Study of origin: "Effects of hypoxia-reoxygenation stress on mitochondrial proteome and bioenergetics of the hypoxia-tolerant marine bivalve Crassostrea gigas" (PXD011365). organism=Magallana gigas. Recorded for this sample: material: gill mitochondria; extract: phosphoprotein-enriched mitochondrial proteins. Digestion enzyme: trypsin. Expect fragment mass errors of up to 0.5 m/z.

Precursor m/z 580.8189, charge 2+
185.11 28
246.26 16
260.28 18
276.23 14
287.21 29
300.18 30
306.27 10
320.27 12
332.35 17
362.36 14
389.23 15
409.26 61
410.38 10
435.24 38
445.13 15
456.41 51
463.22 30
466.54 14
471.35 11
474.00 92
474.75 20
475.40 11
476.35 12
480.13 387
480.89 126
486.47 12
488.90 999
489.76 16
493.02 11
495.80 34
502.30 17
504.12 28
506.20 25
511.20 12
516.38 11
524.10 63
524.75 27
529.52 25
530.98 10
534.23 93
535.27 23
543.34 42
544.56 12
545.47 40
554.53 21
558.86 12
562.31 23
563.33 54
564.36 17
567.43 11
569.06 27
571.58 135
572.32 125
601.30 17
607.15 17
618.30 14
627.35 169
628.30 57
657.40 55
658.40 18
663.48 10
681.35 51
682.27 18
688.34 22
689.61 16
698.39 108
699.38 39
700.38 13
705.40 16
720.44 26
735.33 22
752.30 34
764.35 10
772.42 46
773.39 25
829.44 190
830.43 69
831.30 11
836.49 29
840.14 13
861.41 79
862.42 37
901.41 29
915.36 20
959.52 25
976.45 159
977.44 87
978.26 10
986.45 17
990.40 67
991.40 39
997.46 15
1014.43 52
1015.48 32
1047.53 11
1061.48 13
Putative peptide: LAFGDNSPVIK
Conf.: 99%
Alternatives: n/a
Intensity explained: 51%; Bonds covered: 8 of 10; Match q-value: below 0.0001
Peak labels: [(185.11, "b2"), (456.41, "y4"), (480.13, "y9-H2O²⁺"), (488.90, "y9²⁺"), (504.12, "b5"), (543.34, "y5"), (571.58, "precursor-H2O²⁺"), (657.40, "y6"), (658.40, "y6 M+1"), (688.34, "b7-NH3"), (772.42, "y7"), (773.39, "y7 M+1"), (829.44, "y8"), (830.43, "y8 M+1"), (901.41, "b9"), (959.52, "y9-NH3"), (976.45, "y9"), (977.44, "y9 M+1"), (1014.43, "b10"), (1015.48, "b10 M+1")]